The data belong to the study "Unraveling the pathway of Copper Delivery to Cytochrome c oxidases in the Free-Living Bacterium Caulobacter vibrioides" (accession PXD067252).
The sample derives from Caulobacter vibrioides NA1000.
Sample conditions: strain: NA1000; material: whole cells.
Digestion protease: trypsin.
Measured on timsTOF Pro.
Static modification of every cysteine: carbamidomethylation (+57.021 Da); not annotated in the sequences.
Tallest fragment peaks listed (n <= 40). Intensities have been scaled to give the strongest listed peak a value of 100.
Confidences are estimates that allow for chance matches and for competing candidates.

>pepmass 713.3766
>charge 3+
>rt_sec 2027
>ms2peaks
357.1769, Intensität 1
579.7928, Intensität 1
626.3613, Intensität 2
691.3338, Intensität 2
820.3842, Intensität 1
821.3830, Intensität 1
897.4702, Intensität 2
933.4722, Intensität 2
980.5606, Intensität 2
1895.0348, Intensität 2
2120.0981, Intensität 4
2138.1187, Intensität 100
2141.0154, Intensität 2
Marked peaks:
mz,ion
357.1769,b3
579.7928,y11^2
626.3613,b5
691.3338,y7
820.3842,y8
933.4722,y9
980.5606,b8
1895.0348,y17
2138.1187,precursor
Proposed peptides:
1. NELIRPEKPQIETGADATR (prob. 90%)
Modified residues: none
Molecular formula: C90H152N28O32
Precursor error: -2.2 ppm
Intensity explained: 93%
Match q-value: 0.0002
Protein match: DNA-directed RNA polymerase subunit alpha (rpoA, B8H4F8)
Taxon: Caulobacter vibrioides
Residues whose order the peaks leave open: N1-E2, I4-R5, P6-K8, P9-Q10, T13-R19